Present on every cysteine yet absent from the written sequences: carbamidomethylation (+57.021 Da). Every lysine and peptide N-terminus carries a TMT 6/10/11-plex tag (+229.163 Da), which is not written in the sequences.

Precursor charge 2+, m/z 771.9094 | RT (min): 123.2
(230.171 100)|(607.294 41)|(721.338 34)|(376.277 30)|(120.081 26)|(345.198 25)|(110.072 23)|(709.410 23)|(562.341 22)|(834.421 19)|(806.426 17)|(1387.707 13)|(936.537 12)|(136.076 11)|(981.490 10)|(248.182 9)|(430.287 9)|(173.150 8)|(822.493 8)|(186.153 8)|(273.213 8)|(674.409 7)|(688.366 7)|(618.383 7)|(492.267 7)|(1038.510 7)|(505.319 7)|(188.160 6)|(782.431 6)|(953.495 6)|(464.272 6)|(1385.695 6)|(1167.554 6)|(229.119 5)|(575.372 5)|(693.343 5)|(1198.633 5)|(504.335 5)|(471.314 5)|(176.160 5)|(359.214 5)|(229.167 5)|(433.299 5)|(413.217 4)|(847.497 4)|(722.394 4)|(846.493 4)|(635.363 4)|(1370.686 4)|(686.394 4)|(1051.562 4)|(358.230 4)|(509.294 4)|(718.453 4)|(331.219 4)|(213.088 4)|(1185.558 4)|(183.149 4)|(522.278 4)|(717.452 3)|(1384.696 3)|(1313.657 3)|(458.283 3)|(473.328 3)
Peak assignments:
- 376.28: y1 +K
- 505.32: y2 +E
- 562.34: y3 +G
- 709.41: y4 +F
- 822.49: y5 +L
- 936.54: y6 +N
- 1051.56: y7 +D
- 1198.63: y8 +F
- 345.20: b1 +D
- 492.27: b2 +F
- 607.29: b3 +D
- 721.34: b4 +N
- 834.42: b5 +L
- 981.49: b6 +F
- 1038.51: b7 +G
- 1167.55: b8 +E
- 464.27: a2
- 693.34: a4
- 806.43: a5
- 953.50: a6
- 120.08: immonium F
- 230.17: intact tag
Peptide call: DFDNLFGEK
Match confidence: high
Formula: C65[13C]8H109N13[15N]2O21
Intensity explained: 63%
Backbone bonds with an ion: 8 of 8
Observed mass: 1541.804 Da
Stretches of unproven order: none

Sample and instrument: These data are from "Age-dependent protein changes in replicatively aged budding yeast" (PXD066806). Source species: Saccharomyces cerevisiae. Sample conditions: strain: BY4743 (diploid); material: isolated nuclei. The peptides result from digestion with trypsin. What were the spectra measured on? Q Exactive.